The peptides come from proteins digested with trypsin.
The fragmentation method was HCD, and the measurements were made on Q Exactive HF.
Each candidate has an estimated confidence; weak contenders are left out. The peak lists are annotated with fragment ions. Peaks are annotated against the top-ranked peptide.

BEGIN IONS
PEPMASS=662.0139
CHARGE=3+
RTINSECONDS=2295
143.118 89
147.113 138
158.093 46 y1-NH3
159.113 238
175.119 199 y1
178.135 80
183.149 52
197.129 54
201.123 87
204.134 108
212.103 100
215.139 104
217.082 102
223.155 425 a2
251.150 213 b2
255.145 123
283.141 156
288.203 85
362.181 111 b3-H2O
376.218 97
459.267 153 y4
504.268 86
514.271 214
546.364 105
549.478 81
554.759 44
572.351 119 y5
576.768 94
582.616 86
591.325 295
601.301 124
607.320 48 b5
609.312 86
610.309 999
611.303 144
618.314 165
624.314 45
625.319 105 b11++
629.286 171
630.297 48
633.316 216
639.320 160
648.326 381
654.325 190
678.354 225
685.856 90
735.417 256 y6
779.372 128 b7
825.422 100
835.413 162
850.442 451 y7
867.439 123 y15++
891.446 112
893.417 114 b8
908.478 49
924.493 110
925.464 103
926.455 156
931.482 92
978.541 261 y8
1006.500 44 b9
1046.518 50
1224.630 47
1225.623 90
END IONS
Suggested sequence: HIEINGDNLKDYLGVQR (firm, 99%)
Modified residues: none | Molecular formula: C86H138N26O28 | Precursor error: +1.3 ppm | Cleavages seen: 10 of 16